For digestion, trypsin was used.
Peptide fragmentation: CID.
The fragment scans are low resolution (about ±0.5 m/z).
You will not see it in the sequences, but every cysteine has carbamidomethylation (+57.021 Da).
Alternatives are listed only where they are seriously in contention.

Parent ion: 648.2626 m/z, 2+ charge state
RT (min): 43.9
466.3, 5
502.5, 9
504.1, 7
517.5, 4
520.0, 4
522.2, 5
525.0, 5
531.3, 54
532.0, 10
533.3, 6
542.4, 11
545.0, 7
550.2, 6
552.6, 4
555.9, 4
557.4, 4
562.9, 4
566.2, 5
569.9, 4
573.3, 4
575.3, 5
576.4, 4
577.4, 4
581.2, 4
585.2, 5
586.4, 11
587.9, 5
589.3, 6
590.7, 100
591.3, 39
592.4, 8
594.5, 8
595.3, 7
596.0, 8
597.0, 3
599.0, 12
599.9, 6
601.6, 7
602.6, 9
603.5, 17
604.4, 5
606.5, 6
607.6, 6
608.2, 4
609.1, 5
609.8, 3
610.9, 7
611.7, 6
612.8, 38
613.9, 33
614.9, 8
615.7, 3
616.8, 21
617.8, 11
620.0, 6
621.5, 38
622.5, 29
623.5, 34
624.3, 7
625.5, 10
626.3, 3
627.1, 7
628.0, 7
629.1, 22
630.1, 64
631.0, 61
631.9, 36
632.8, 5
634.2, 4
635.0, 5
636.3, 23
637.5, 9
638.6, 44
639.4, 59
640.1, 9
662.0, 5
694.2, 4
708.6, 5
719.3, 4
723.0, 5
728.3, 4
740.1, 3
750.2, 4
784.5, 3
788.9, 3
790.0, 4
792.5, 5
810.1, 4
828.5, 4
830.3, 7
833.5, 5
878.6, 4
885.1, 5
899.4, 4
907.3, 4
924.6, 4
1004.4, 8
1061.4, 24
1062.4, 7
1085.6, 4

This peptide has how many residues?
Length: 10 residues.

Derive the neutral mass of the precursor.
Multiplying (m/z − 1.00728) by 2 gives a neutral mass of 1294.511 Da.

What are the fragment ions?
{"466.3": "y3", "629.1": "y4", "907.3": "y6", "1004.4": "y7", "1061.4": "y8", "531.3": "y8(2+)", "612.8": "y9(2+)", "504.1": "b5", "830.3": "b7", "639.4": "p-H2O(2+)", "640.1": "p-NH3(2+)", "1062.4": "y8 isotope"}

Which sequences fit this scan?
AYGPDYYMCR - 99%

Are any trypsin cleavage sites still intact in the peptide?
It has none.